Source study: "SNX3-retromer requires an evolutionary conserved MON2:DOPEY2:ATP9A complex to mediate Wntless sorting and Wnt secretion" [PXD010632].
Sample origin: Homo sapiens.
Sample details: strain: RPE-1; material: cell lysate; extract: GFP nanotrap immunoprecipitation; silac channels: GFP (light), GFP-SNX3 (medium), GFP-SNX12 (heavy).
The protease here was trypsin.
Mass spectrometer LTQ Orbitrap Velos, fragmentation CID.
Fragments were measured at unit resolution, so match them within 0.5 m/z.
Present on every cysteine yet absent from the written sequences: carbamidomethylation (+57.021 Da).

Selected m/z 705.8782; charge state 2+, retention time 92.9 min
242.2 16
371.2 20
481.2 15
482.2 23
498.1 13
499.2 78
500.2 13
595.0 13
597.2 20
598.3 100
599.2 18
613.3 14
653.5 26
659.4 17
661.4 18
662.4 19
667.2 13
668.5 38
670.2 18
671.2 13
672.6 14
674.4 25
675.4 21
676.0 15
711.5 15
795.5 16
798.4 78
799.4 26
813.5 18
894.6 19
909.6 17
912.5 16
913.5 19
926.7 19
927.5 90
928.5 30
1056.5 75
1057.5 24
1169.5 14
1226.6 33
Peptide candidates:
#1 ALGLEESLVQEGR[+10.0083]: 99%
Molecular formula: C53[13C]6H101N13[15N]4O22
Error: +2.0 ppm
Species: Homo sapiens
Observed mass: 1409.742 Da
Ion assignments:
242.2: y2 or b3
371.2: y3
481.2: y4-H2O
482.2: y4-NH3
499.2: y4
500.2: y4 isotope
598.3: y5
599.2: y5 isotope
613.3: b6
661.4: y12-H2O++
711.5: y6
795.5: b8-H2O
798.4: y7
799.4: y7 isotope
813.5: b8
894.6: b9-H2O
912.5: b9
927.5: y8
928.5: y8 isotope
1056.5: y9
1057.5: y9 isotope
1169.5: y10 or b11
1226.6: y11